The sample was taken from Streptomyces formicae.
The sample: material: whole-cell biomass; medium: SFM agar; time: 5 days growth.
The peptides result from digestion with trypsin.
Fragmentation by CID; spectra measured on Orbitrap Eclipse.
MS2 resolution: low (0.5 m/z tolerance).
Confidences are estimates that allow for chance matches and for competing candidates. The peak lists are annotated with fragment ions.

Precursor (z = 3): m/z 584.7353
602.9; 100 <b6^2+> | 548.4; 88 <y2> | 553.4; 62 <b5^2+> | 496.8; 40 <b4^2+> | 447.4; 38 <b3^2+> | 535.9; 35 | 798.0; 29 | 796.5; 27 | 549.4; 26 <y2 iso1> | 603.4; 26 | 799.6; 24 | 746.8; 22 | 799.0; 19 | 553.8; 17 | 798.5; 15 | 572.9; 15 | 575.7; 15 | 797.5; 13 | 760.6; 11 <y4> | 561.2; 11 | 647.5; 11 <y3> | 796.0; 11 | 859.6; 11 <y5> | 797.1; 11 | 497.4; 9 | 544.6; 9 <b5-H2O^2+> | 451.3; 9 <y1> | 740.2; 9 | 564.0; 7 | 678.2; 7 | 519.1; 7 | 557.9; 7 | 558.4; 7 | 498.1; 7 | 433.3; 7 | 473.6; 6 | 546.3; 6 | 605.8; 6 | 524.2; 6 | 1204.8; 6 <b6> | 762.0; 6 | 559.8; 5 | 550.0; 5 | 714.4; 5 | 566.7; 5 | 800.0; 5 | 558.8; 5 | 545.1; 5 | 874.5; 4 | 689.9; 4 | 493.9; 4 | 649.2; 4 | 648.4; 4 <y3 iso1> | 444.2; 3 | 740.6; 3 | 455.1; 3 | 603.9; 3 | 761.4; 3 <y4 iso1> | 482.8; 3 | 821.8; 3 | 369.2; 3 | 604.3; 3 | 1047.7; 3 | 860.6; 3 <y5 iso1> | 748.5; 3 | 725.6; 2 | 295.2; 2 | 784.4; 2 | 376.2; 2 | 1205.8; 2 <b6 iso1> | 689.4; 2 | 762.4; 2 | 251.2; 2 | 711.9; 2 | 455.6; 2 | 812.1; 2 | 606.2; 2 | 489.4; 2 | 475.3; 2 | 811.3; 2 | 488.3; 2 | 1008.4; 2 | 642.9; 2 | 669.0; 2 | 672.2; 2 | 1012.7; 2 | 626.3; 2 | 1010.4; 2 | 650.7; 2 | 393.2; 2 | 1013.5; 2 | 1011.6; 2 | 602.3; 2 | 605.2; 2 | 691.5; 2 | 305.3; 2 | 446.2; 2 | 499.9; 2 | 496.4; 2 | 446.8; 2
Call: [TMTpro]-K[TMTpro]GVVIVPK[TMTpro] (almost certain, 98%)
Modified residues: a TMTpro tag on the N-terminus, a TMTpro tag on K1 and a TMTpro tag on K8
Calculated monoisotopic mass: 1751.1855 Da
Precursor error: -0.8 ppm
Share of listed intensity explained: 44%
Cleavages seen: 5 of 7
Organism: Streptomyces formicae
Neutral mass: 1751.184 Da